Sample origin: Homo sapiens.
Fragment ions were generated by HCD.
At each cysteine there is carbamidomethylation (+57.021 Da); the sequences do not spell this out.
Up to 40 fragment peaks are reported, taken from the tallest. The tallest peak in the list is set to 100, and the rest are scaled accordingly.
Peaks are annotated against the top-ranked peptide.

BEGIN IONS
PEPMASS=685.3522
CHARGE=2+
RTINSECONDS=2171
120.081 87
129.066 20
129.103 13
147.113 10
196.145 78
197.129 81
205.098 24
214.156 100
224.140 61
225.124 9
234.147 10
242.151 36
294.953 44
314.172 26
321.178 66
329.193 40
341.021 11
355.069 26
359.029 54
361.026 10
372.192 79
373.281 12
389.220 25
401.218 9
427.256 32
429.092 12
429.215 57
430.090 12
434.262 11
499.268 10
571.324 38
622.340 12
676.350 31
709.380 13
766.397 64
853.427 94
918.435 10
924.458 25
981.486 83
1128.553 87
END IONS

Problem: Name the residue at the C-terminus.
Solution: The residue is lysine (K).

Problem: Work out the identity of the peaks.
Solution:
| m/z | ion |
|---|---|
| 214.156 | a2 |
| 853.427 | y9 |
| 1128.553 | y12 |
| 120.081 | immonium F |
| 981.486 | y11 |
| 372.192 | b3-NH3 |
| 321.178 | y3 |
| 766.397 | y8 |
| 224.140 | b2-H2O |
| 429.215 | b4-NH3 |
| 242.151 | b2 |
| 676.350 | parent-H2O(2+) |
| 924.458 | y10 |
| 389.220 | b3 |
| 205.098 | internal FG |
| 129.066 | internal GA |
| 129.103 | y1-H2O |
| 709.380 | y7 |
| 622.340 | y6 |
| 434.262 | y4 |
| 234.147 | y2 |
| 147.113 | y1 |
| 918.435 | b10-H2O |
| 499.268 | b5-H2O |
| 225.124 | b2-NH3 |

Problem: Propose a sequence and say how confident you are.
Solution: QLFGASGSSTISSK
ID confidence: firm

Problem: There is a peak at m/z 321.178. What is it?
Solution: The signal at m/z 321.178 corresponds to y3, namely the last 3 residues (SSK), charge 1+.

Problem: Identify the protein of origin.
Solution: Lebercilin (LCA5, Q86VQ0), residues 607 to 620.

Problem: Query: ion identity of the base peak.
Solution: The ion a2 gives the peak at m/z 214.156; it corresponds to the first 2 residues (QL), charge 1+, minus CO.

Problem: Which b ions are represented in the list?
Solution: b2 and b3.